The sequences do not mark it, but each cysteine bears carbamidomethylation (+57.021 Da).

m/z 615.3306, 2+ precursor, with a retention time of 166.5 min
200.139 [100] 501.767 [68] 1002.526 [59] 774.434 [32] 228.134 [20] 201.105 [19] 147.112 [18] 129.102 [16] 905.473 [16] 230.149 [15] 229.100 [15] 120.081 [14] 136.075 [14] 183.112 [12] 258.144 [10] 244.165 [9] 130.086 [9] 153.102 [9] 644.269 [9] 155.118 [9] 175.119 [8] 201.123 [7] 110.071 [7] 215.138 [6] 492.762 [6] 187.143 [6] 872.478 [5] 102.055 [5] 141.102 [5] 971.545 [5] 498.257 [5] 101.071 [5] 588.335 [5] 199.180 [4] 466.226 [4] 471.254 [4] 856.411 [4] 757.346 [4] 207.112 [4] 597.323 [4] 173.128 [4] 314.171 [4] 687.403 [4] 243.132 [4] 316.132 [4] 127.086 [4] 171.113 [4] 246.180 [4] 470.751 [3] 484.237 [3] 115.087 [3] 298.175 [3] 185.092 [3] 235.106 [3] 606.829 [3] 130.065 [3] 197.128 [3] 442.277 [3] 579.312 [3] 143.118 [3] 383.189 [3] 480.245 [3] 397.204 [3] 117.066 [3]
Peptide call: NIPMSVNDIVK
Confidence in the match: 99%
Also possible: none
Monoisotopic mass: 1228.6486 Da | Precursor error: -1.6 ppm | Source protein: DnaJ homolog subfamily B member 4 (DNAJB4, Q9UDY4) | Residues: 276-286 | Organism: Homo sapiens | Order taken from the database: N1-I2, N7-I9
Ion assignments: y1-H2O+ (129.102); y1-NH3+ (130.086); y1+ (147.112); a2+ (200.139); int. PM-CO (201.105); b2+ (228.134); int. PM (229.100); y2+ (246.180); int. PMS (316.132); y9-H2O++ (492.762); y9++ (501.767); y5+ (588.335); int. PMSVND (644.269); y6+ (687.403); y7+ (774.434); y8+ (905.473); y9+ (1002.526)

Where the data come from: The sample originates from Homo sapiens. Experimental condition: material: cell line; strain: 59M. The proteins were cleaved with trypsin. These are HCD spectra.